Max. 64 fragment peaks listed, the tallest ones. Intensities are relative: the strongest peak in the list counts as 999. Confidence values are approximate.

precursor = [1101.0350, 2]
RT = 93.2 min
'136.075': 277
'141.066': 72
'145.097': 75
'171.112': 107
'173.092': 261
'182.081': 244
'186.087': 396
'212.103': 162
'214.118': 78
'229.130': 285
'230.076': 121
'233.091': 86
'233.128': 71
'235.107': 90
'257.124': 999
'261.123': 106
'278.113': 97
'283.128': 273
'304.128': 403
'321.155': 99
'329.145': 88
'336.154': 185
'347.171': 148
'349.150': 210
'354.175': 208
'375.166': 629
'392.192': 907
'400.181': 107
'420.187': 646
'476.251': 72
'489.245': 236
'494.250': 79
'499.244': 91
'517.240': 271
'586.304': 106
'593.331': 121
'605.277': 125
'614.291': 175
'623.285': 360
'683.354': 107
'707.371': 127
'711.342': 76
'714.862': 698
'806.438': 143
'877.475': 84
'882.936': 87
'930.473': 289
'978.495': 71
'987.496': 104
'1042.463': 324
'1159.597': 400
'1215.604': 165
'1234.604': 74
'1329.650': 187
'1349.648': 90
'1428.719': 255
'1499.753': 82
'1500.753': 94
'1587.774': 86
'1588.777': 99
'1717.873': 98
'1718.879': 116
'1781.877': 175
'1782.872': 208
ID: GGAAYPPPPSM(+15.99)PPIGLDNVATY (0.90)
Mods: oxidation on M11 | Calculated mass: 2200.0511 Da | Bonds covered: 10 of 21 | Protein's organism: Homo sapiens | Observed mass: 2200.055 Da | Order not fixed by the main ion series: G1-A3, P9-M11, P12-I14, G15-A20
Matched peaks: 136.075 immonium Y | 182.081 y1 | 186.087 b3 | 229.130 a4 | 257.124 b4 | 283.128 y2 | 329.145 internal DNV | 336.154 y3-H2O | 392.192 a5 | 400.181 internal GLDN | 420.187 b5 | 476.251 internal PPPPS | 489.245 a6 | 517.240 b6 | 593.331 internal PPIGLD | 614.291 b7 | 623.285 internal PPPPSM(+15.99) | 683.354 a8 | 711.342 b8 | 1042.463 b11 | 1159.597 y11 | 1349.648 b14 | 1587.774 y15 | 1588.777 y15 13C | 1717.873 y17-CH4SO | 1718.879 y17-CH4SO 13C | 1781.877 y17 | 1782.872 y17 13C

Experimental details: Species of origin: Homo sapiens. Recorded for this sample: material: prefrontal cortex, sarkosyl-insoluble filament extract; clinical group: FTLD-TDP type C; extract: sarkosyl-insoluble, chymotrypsin digest; fraction: 4. Digested with chymotrypsin. MS/MS on Q Exactive Plus, fragmentation by HCD.